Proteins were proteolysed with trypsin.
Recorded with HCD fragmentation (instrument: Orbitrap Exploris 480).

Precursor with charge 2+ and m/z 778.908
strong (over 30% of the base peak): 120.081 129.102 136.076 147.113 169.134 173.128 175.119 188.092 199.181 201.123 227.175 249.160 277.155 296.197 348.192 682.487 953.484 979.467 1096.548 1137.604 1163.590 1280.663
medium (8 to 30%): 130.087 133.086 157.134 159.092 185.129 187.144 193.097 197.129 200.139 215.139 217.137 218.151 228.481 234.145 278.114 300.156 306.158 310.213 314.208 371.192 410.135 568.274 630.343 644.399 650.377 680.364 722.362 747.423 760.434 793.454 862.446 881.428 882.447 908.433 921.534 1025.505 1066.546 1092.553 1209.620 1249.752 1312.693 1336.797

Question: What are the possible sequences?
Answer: LMDEFKIGELFSK, 99%

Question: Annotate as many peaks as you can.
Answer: {"129.102": "y1-H2O", "120.081": "Imm-F", "147.113": "y1", "217.137": "a2", "234.145": "y2", "130.087": "y1-NH3", "921.534": "y8", "680.364": "y6", "793.454": "y7", "1312.693": "y11", "722.362": "y12 2+"}

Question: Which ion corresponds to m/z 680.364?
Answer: The peak at m/z 680.364 is assigned to y6, which represents the last 6 residues (GELFSK), charge 1+.